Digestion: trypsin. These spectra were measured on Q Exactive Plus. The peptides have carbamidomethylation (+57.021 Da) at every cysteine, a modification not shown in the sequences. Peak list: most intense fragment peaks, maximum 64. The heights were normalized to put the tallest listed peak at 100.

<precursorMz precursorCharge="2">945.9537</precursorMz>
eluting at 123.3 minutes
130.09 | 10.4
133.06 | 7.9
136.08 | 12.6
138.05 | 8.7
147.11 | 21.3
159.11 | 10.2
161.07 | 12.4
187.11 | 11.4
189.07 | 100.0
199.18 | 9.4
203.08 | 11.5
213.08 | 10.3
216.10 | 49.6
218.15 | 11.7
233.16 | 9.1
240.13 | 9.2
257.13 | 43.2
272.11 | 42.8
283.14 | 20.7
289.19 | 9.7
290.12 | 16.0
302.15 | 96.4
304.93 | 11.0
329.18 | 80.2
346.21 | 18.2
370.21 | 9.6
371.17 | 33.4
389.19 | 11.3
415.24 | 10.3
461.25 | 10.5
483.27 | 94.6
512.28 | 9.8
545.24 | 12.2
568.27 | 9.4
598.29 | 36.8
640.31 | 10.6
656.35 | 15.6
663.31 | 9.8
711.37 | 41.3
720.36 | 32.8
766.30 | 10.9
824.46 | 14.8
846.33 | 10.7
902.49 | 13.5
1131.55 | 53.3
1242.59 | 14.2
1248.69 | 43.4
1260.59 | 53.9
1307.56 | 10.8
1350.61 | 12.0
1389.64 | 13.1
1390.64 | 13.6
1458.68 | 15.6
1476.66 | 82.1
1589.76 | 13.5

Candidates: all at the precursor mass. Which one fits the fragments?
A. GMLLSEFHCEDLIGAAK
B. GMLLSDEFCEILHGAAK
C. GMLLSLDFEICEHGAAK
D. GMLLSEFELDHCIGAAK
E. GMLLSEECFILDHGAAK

Candidate E. Tally of matched b and y ions: 11 for A, 11 for B, 11 for C, 11 for D and 16 for E.

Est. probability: 99%
Assignments:
y1-NH3	130.09
y1	147.11
a2	161.07
b2	189.07
y2	218.15
y3	289.19
b3	302.15
y4-NH3	329.18
y4	346.21
b4	415.24
y5	483.27
y6	598.29
y7	711.37
y8	824.46
y10	1131.55
y11-H2O	1242.59
y11	1260.59
y12	1389.64
b12-H2O	1390.64
y13-H2O	1458.68
y13	1476.66
y14	1589.76